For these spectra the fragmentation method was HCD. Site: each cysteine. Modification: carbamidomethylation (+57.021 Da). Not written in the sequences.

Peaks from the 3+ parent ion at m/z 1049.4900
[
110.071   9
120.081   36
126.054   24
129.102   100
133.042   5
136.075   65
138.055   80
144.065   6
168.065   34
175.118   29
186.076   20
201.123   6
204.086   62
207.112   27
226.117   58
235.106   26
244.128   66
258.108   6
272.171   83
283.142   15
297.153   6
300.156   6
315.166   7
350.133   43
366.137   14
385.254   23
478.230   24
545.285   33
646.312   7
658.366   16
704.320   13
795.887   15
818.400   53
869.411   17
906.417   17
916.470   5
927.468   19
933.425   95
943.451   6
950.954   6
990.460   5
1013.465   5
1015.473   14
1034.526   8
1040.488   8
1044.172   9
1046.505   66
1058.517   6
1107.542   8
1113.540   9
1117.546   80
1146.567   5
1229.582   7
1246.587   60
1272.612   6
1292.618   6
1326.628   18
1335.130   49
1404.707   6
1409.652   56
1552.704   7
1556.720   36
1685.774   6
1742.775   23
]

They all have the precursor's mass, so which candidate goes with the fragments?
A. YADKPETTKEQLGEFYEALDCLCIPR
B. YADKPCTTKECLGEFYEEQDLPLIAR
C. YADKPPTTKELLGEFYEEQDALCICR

A

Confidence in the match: fairly high
Annotated peaks:
m/z 120.081: F immonium
m/z 133.042: C(cam) immonium
m/z 136.075: Y immonium
m/z 175.118: y1
m/z 207.112: a2
m/z 235.106: b2
m/z 244.128: internal-DK
m/z 258.108: internal-EQ
m/z 272.171: y2
m/z 300.156: internal-LGE
m/z 315.166: internal-ADK
m/z 350.133: b3
m/z 385.254: y3
m/z 478.230: b4
m/z 545.285: y4
m/z 646.312: b11²⁺
m/z 658.366: y5
m/z 704.320: b6
m/z 795.887: b14²⁺
m/z 818.400: y6
m/z 869.411: b15²⁺
m/z 906.417: b8
m/z 933.425: y7
m/z 950.954: b16²⁺
m/z 1015.473: b17²⁺
m/z 1034.526: b9
m/z 1046.505: y8
m/z 1107.542: b19²⁺
m/z 1117.546: y9
m/z 1229.582: y10-NH3
m/z 1246.587: y10
m/z 1292.618: b22-H2O²⁺
m/z 1326.628: y22-NH3²⁺
m/z 1335.130: y22²⁺
m/z 1404.707: b12
m/z 1409.652: y11
m/z 1556.720: y12
m/z 1685.774: y13
m/z 1742.775: y14